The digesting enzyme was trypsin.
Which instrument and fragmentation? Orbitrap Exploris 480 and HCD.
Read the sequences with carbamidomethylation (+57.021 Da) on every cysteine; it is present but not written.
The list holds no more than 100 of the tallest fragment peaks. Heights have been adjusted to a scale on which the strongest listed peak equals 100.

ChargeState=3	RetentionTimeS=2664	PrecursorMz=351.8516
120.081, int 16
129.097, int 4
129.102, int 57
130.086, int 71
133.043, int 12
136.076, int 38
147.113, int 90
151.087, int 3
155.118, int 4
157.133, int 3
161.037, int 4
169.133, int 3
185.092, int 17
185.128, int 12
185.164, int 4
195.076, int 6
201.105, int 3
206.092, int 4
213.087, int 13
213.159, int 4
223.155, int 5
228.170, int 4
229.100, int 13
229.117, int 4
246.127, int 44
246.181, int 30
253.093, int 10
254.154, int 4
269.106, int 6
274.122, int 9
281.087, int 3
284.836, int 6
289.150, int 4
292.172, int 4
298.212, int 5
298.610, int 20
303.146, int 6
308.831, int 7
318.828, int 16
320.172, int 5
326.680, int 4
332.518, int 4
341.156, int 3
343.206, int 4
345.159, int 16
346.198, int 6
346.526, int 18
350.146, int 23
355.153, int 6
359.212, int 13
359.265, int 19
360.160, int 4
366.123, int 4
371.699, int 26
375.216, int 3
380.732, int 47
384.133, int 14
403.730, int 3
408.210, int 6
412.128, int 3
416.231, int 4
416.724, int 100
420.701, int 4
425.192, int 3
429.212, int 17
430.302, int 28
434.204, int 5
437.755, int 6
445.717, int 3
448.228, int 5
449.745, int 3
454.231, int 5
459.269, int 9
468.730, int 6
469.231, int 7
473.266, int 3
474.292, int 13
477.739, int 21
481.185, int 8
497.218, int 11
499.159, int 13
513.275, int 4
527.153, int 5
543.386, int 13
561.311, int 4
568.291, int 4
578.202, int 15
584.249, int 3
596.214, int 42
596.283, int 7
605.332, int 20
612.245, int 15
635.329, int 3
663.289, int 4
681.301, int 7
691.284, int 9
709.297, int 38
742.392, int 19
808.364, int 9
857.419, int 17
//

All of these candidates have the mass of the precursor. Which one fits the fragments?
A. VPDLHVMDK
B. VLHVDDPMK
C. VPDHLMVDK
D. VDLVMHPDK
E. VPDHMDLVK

The answer is E.

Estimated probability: 99%
Peak identities:
- y1, 147.113
- y2, 246.181
- y3, 359.265
- y4, 474.292
- y5, 605.332
- y6, 742.392
- y6^2, 371.699
- y7, 857.419
- y7^2, 429.212
- y8^2, 477.739
- y8^3, 318.828
- b7, 808.364
- y1-H2O, 129.102
- y1-NH3, 130.086
- y2-H2O, 228.170
- y7-NH3^2, 420.701
- y8-H2O^2, 468.730
- a2, 169.133
- int(PDH), 350.146
- int(MDL), 360.160
- int(DHM), 384.133
- int(PDHM), 481.185
- int(HMDL), 497.218
- int(DHMD), 499.159
- int(PDHMD), 596.214
- int(PDHMDL), 709.297
- y8-H2O^2 13C, 469.231